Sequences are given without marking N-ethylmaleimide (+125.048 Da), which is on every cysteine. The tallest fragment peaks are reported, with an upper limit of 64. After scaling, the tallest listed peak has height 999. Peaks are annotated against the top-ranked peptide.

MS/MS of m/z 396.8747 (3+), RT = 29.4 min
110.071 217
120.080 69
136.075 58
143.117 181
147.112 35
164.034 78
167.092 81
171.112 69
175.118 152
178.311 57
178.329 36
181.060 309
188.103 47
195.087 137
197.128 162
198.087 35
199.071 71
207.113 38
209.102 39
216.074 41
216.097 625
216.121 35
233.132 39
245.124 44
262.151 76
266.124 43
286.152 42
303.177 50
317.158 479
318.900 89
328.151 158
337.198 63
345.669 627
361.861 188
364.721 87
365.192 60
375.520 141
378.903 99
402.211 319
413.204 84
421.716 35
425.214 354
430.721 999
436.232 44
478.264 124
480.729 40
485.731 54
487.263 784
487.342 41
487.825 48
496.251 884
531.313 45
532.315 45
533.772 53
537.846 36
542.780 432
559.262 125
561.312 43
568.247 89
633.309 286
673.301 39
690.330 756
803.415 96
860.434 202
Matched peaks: 110.07 [immonium H], 136.08 [immonium Y], 143.12 [int(LG-28)], 167.09 [int(GH-28)], 171.11 [int(LG)], 175.12 [y1], 188.10 [a2], 195.09 [int(GH)], 198.09 [b2-18], 199.07 [b2-17], 209.10 [int(HA)], 216.10 [b2], 245.12 [y2-17], 262.15 [y2], 266.12 [int(GHA)], 317.16 [y5^2], 345.67 [y6^2], 365.19 [int(GLGH)], 402.21 [y7^2], 421.72 [y8-18^2], 425.21 [y3], 430.72 [y8^2], 487.26 [y9^2], 496.25 [y4], 542.78 [y10-17^2], 633.31 [y5], 673.30 [y6-17], 690.33 [y6], 803.42 [y7], 860.43 [y8]
Proposed sequence: SQLGLGHAYSR [confident]
Theoretical neutral mass: 1187.6047 Da
Error: -2.1 ppm
Explained intensity: 75%
Bonds covered: 9 of 10
Precursor neutral mass: 1187.602 Da
Order taken from the database: S1-Q2

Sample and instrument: The study covers Yarrowia lipolytica and Rhodotorula toruloides. The sample: strain: IFO0880; material: cells; method: label-free data-dependent acquisition, Orbitrap Fusion Lumos. Proteins were subjected to digestion with trypsin. The fragmentation method was HCD.